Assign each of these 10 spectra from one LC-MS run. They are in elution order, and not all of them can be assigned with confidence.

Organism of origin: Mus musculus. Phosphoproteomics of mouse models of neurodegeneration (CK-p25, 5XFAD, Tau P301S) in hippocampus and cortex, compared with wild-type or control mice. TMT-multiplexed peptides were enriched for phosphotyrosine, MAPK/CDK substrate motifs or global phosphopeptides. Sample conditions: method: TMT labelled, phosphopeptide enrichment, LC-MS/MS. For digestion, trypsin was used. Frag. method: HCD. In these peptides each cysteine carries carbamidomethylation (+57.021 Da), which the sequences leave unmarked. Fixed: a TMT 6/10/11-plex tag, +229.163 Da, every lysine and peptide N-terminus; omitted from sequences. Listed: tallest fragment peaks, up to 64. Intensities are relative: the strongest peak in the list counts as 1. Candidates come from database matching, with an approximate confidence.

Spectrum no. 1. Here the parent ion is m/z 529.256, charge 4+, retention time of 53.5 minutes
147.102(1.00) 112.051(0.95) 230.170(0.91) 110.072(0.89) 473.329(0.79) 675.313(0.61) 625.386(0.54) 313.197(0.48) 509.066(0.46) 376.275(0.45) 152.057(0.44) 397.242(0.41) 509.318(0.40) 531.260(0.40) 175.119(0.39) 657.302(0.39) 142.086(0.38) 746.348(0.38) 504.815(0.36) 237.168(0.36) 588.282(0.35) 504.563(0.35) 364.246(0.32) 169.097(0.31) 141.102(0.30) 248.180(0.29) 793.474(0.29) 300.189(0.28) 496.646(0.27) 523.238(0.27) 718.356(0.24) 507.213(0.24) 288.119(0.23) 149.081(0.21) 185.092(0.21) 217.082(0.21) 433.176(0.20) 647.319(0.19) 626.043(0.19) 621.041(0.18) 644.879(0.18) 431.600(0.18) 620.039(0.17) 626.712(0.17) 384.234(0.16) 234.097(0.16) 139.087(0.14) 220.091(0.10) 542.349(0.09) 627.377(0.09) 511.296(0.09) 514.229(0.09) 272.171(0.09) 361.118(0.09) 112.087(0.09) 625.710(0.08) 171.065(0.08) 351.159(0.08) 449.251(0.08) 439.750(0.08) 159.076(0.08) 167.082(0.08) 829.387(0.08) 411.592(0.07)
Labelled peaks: y(1) +K at 376.28 | y(2) +P at 473.33 | y(2)^2 at 237.17 | b(3) +EGD at 531.26 | b(4) +G at 588.28 | b(5) +S at 675.31 | b(6) +A at 746.35 | y(3)-H3PO4 at 542.35 | b(5)-H2O at 657.30 | b(7)-H2O at 829.39 | a(5) at 647.32 | a(6) at 718.36 | internal TDA at 288.12 | cleaved tag at 230.17
Candidates:
1) EGDGSATTDAAPATS(+79.97)PK [70%]
2) EGDGSATT(+79.97)DAAPATSPK [5%]
3) EGDGSATTDAAPAT(+79.97)SPK [5%]

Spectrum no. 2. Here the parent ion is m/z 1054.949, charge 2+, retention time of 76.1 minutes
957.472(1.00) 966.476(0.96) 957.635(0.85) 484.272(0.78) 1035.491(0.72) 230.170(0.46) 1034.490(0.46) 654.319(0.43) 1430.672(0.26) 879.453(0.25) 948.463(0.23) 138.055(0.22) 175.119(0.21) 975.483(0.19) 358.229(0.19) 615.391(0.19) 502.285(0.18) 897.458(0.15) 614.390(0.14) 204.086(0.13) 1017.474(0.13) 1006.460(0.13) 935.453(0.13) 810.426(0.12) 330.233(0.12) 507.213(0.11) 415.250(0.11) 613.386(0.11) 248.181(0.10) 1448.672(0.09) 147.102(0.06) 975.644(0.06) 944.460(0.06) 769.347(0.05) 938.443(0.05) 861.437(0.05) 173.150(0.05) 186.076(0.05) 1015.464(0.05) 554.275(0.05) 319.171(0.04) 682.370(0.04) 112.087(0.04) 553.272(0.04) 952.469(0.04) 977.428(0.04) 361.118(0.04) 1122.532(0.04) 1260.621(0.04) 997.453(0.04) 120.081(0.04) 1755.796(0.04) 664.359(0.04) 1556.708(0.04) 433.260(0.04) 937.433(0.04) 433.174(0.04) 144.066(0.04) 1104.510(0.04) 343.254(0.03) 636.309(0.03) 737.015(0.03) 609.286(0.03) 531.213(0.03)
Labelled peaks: y(1) +R at 175.12 | y(3) +GS at 319.17 | y(5) +SF at 553.27 | y(6) +T at 654.32 | y(7) +D at 769.35 | y(9) +PA at 937.43 | y(10) +P at 1034.49 | b(1) +Q at 358.23 | b(2) +G at 415.25 | y(6)-H2O at 636.31 | b(3)-H3PO4 at 484.27 | b(5)-H3PO4 at 682.37 | b(6)-H3PO4 at 810.43 | b(7)-H3PO4 at 977.43 | a(1) at 330.23 | immonium R-NH3 at 112.09 | immonium F at 120.08 | cleaved tag at 230.17
Candidates:
1) QGS(+79.97)PTQS(+79.97)PPADTSFGSR [60%]
2) QGSPT(+79.97)QS(+79.97)PPADTSFGSR [40%]

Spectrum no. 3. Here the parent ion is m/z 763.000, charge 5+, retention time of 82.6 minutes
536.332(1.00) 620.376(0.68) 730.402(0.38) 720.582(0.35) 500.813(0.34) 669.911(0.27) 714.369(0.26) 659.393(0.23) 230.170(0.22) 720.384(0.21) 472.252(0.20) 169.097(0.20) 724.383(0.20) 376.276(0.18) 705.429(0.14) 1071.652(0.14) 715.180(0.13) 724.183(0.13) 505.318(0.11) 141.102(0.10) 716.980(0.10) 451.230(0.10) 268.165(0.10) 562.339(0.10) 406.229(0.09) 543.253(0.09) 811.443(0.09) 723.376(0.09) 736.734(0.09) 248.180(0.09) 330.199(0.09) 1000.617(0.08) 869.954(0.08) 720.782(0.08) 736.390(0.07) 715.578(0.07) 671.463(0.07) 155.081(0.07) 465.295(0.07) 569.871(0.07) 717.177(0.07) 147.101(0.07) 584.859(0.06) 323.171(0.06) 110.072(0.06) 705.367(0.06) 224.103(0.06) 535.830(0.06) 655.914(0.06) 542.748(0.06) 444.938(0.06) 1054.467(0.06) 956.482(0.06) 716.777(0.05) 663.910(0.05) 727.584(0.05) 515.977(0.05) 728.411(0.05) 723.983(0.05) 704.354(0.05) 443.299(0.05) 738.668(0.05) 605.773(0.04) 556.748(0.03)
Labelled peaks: y(1) +K at 376.28 | y(2) +E at 505.32 | y(3) +G at 562.34 | y(4) +P at 659.39 | y(4)^2 at 330.20 | b(5)^2 at 465.30 | b(6) +A at 1000.62 | b(6)^2 at 500.81 | b(7) +A at 1071.65 | b(7)^2 at 536.33 | b(8)^2 +P at 584.86 | b(9)^2 +A at 620.38 | b(10)^2 +V at 669.91 | b(11)^2 +A at 705.43 | y(5)-H3PO4 at 728.41 | internal AP-CO at 141.10 | internal PG at 155.08 | internal AP at 169.10 | internal PAV at 268.17 | internal APGP at 323.17 | internal PGPAQ at 451.23 | immonium H at 110.07 | cleaved tag at 230.17
Candidates:
1) KAEAAAAPAVAPGPAQPGHVS(+79.97)PTPATTS(+79.97)PGEK [40%]
2) KAEAAAAPAVAPGPAQPGHVSPT(+79.97)PATTS(+79.97)PGEK [20%]
3) KAEAAAAPAVAPGPAQPGHVSPTPATT(+79.97)S(+79.97)PGEK [10%]
4) KAEAAAAPAVAPGPAQPGHVSPTPAT(+79.97)TS(+79.97)PGEK [10%]

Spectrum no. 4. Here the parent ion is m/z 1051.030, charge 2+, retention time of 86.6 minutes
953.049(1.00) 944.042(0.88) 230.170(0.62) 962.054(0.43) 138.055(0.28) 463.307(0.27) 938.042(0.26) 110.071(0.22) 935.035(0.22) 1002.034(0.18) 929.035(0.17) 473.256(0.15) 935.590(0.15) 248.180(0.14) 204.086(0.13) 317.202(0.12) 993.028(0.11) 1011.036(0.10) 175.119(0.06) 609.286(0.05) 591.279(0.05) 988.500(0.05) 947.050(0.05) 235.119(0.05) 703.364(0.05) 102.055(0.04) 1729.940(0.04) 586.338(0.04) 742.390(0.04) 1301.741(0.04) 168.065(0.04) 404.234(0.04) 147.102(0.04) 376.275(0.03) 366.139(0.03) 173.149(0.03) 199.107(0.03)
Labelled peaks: y(1) +K at 376.28 | y(2) +S at 463.31 | y(4) +KD at 935.59 | b(1) +S at 317.20 | b(2) +S at 404.23 | b(3)-H3PO4 at 473.26 | b(4)-H3PO4 at 586.34 | p-H3PO4^2 at 1002.03 | cleaved tag at 230.17
Candidates:
1) SSS(+79.97)IS(+79.97)SIDKDSK [45%]
2) SSS(+79.97)ISS(+79.97)IDKDSK [40%]
3) SSSIS(+79.97)S(+79.97)IDKDSK [10%]

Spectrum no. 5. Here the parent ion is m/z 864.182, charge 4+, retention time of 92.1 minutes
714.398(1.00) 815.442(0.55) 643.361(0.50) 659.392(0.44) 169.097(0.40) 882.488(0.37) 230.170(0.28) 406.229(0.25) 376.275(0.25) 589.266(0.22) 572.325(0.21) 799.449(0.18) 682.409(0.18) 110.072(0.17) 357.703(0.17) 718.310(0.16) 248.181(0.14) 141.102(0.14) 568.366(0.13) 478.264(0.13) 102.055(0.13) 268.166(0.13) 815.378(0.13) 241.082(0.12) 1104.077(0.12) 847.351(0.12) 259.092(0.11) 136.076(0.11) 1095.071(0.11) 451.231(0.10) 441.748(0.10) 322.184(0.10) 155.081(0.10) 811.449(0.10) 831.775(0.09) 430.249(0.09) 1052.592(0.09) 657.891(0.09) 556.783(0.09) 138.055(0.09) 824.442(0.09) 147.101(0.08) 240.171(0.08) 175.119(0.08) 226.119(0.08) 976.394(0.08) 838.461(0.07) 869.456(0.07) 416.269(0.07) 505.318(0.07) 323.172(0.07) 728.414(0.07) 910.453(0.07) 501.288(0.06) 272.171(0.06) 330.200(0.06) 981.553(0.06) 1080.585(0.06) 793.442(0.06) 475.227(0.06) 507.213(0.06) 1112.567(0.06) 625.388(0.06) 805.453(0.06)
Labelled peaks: y(1) +K at 376.28 | y(2) +E at 505.32 | y(4) +PG at 659.39 | y(4)^2 at 330.20 | b(2) +AE at 430.25 | b(3) +A at 501.29 | b(4) +A at 572.33 | b(5) +A at 643.36 | b(6) +A at 714.40 | b(7) +P at 811.45 | b(8) +A at 882.49 | b(9) +V at 981.55 | b(10) +A at 1052.59 | y(5)-H3PO4 at 728.41 | b(7)-H2O at 793.44 | internal APG at 226.12 | internal PAV at 268.17 | internal APGP at 323.17 | internal PGPAQ at 451.23 | immonium E at 102.06 | immonium H at 110.07 | cleaved tag at 230.17
Candidates:
1) AEAAAAPAVAPGPAQPGHVS(+79.97)PTPATTS(+79.97)PGEK [35%]
2) AEAAAAPAVAPGPAQPGHVSPT(+79.97)PATTS(+79.97)PGEK [25%]
3) AEAAAAPAVAPGPAQPGHVSPTPAT(+79.97)TS(+79.97)PGEK [10%]
4) AEAAAAPAVAPGPAQPGHVSPTPATT(+79.97)S(+79.97)PGEK [10%]

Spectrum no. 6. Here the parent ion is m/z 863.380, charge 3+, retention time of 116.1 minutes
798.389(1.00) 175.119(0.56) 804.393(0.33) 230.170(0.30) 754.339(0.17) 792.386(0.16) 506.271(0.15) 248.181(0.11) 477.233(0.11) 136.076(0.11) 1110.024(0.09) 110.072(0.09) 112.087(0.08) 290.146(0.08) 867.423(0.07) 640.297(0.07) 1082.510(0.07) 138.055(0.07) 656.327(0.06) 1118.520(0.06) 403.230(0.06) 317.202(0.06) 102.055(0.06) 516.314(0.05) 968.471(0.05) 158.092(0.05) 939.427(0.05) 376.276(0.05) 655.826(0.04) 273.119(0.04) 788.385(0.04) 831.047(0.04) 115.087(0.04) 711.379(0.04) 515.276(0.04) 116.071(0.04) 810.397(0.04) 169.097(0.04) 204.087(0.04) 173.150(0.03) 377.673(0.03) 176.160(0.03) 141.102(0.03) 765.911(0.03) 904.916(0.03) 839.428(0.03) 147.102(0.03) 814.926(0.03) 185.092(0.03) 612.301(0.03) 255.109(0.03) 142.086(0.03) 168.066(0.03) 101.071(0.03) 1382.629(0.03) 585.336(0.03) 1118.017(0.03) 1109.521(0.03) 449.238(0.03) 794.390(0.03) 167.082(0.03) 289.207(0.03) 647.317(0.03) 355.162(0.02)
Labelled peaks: y(1) +R at 175.12 | y(2) +D at 290.15 | y(3) +L at 403.23 | y(4) +L at 516.31 | b(1) +S at 317.20 | b(2) +C at 477.23 | b(3) +Y at 640.30 | b(4) +N at 754.34 | b(5) +L at 867.42 | b(6) +T at 968.47 | b(7) +N at 1082.51 | y(1)-NH3 at 158.09 | y(2)-NH3 at 273.12 | y(5)-H3PO4 at 585.34 | y(10)-H3PO4^2 at 515.28 | a(1) at 289.21 | a(2) at 449.24 | a(3) at 612.30 | a(5) at 839.43 | immonium R-NH3 at 112.09 | immonium Y at 136.08 | cleaved tag at 230.17
Candidates:
1) SCYNLTNPS(+79.97)DSGRGSS(+79.97)LLDR [50%]
2) SCYNLTNPSDSGRGS(+79.97)S(+79.97)LLDR [10%]
3) SCYNLTNPS(+79.97)DSGRGS(+79.97)SLLDR [10%]
4) SCYNLTNPSDS(+79.97)GRGSS(+79.97)LLDR [10%]

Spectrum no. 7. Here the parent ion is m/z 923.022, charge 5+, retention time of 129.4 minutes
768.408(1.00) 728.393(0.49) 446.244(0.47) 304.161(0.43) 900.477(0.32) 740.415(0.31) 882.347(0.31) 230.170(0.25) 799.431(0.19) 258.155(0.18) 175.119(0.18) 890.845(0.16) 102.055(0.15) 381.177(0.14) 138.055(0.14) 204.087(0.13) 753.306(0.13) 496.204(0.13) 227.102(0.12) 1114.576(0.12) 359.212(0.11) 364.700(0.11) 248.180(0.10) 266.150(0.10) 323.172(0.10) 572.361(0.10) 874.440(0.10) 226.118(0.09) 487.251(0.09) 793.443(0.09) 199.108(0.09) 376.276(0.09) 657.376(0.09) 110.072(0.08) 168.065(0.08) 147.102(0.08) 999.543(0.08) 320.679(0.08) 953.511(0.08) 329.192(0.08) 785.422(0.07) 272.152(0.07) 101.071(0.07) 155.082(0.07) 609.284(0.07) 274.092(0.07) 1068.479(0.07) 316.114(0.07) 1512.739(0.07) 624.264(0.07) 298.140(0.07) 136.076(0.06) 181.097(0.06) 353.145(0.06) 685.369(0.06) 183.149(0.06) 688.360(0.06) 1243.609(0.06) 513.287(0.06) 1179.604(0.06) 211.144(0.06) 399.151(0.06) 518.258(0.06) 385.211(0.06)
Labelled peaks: y(1) +R at 175.12 | y(2) +E at 304.16 | y(4) +VD at 518.26 | y(6) +PL at 728.39 | y(6)^2 at 364.70 | y(7) +A at 799.43 | y(8) +T at 900.48 | y(9) +V at 999.54 | y(10) +D at 1114.58 | y(11) +E at 1243.61 | y(14) +PTA at 1512.74 | b(1) +E at 359.21 | b(2) +S at 446.24 | b(5) +PPQ at 768.41 | a(5) at 740.42 | internal PG at 155.08 | internal PT-H2O at 181.10 | internal PL-CO at 183.15 | internal PT at 199.11 | internal PL at 211.14 | internal PQ at 226.12 | internal EP at 227.10 | internal PPA at 266.15 | internal AED at 316.11 | internal PPQ at 323.17 | internal PPAD at 381.18 | internal PADD at 399.15 | internal PPADD at 496.20 | immonium Q at 101.07 | immonium E at 102.06 | cleaved tag at 230.17
Candidates:
1) ESPPQPPADDGAEEPGSETSDAKS(+79.97)T(+79.97)PTAEDVTAPLVDER [20%]
2) ESPPQPPADDGAEEPGS(+79.97)ETSDAKST(+79.97)PTAEDVTAPLVDER [15%]
3) ESPPQPPADDGAEEPGSETS(+79.97)DAKST(+79.97)PTAEDVTAPLVDER [15%]
4) ESPPQPPADDGAEEPGSET(+79.97)SDAKST(+79.97)PTAEDVTAPLVDER [10%]

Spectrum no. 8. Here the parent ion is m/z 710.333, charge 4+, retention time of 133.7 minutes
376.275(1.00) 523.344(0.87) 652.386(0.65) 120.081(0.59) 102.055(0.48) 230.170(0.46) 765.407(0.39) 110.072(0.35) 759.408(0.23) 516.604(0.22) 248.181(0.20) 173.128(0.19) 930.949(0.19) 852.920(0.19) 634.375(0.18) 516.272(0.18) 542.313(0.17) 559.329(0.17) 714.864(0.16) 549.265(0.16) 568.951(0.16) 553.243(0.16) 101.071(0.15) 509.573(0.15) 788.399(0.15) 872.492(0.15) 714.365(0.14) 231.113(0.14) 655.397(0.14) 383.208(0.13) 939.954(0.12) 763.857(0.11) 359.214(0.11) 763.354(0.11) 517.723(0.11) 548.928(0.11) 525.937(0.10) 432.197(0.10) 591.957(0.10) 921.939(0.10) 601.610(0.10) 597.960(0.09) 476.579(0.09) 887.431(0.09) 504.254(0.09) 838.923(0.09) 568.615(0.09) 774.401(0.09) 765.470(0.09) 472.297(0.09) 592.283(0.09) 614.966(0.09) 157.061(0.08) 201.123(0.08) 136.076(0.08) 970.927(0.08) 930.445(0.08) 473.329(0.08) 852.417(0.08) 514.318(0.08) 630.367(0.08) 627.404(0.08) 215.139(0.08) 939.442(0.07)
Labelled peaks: y(1) +K at 376.28 | y(2) +F at 523.34 | y(3) +E at 652.39 | y(4) +L at 765.47 | y(13)^2 at 939.95 | b(1) +E at 359.21 | b(2) +L at 472.30 | b(3) +S at 559.33 | b(5)^2 +HS(+79.97) at 432.20 | y(3)-H2O at 634.38 | y(13)-H2O^2 at 930.95 | b(5)-H3PO4 at 765.41 | b(5)-H3PO4^2 at 383.21 | b(11)-H3PO4^2 at 763.35 | internal LS-CO at 173.13 | internal LS at 201.12 | immonium E at 102.06 | immonium H at 110.07 | immonium F at 120.08 | cleaved tag at 230.17 | b(11)-H3PO4^2 isotope at 763.86
Candidates:
1) ELSHS(+79.97)PPRENS(+79.97)FESSLEFK [90%]

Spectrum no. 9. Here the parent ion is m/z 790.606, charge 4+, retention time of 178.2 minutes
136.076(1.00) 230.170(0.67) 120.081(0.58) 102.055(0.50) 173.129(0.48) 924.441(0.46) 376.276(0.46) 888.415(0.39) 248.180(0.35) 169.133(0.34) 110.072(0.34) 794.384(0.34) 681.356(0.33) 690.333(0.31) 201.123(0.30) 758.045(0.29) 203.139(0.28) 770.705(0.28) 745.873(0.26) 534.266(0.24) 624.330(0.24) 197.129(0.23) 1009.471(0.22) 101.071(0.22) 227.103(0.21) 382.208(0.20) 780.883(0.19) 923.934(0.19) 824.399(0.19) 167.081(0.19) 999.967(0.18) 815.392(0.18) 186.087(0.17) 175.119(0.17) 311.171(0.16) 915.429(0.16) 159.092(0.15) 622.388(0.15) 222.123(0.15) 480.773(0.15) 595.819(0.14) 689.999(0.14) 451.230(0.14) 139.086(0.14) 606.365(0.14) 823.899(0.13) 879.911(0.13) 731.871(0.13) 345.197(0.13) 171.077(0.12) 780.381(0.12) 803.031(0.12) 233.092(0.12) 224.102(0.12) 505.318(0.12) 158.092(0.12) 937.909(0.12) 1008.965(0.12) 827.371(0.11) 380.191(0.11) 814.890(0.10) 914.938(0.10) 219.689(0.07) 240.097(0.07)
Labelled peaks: y(2) +LA at 203.14 | b(1) +D at 345.20 | b(4)^2 +KEE at 480.77 | b(6)^2 +TE at 595.82 | b(7)^2 +G at 624.33 | b(8)^2 +N at 681.36 | b(9)^2 +E at 745.87 | b(10)-H3PO4^2 at 780.38 | b(11)-H3PO4^2 at 823.90 | b(12)-H3PO4^2 at 888.42 | b(13)-H3PO4^2 at 923.93 | internal PVN at 311.17 | internal PVNA at 382.21 | immonium E at 102.06 | immonium Y at 136.08 | cleaved tag at 230.17 | b(10)-H3PO4^2 isotope at 780.88 | b(11)-H3PO4^2 isotope at 824.40
Candidates:
1) DKEETEGNES(+79.97)SEATS(+79.97)PVNAIYSLA [40%]
2) DKEETEGNES(+79.97)SEATSPVNAIYS(+79.97)LA [15%]
3) DKEETEGNESS(+79.97)EATS(+79.97)PVNAIYSLA [10%]
4) DKEETEGNES(+79.97)SEATSPVNAIY(+79.97)SLA [5%]

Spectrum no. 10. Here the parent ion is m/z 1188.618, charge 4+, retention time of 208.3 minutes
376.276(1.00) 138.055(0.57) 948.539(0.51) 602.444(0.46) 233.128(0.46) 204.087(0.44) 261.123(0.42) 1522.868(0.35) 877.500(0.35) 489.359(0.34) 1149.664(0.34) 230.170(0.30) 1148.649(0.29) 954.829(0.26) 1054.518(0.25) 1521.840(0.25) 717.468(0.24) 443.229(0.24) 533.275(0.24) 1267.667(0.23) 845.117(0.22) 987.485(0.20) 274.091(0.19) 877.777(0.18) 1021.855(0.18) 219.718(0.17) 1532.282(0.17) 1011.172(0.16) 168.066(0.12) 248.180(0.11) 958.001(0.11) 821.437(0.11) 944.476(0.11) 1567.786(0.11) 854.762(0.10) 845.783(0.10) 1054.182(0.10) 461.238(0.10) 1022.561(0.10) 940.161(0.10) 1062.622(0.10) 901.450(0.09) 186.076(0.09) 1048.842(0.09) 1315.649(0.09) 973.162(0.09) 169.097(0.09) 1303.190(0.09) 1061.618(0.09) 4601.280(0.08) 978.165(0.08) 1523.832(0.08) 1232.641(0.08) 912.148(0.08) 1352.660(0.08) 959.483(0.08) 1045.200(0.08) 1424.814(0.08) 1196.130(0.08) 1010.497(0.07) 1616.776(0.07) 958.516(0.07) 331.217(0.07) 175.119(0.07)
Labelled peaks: y(1) +K at 376.28 | y(2) +I at 489.36 | y(3) +L at 602.44 | y(4) +D at 717.47 | y(5) +C at 877.50 | y(6) +A at 948.54 | y(7) +I at 1061.62 | y(8) +S at 1148.65 | y(11) +PYI at 1521.84 | b(1) +T at 331.22 | b(3) +SD at 533.28 | b(10)^2 at 958.00 | b(17)^3 at 877.78 | b(18)^3 +A at 901.45 | b(15)-H3PO4^2 at 1196.13 | internal PYIS at 461.24 | cleaved tag at 230.17 | y(7) isotope at 1062.62
Candidates:
1) TSDS(+79.97)KEEIKEPESFNAAAQEAEAPYISIACDLIK [80%]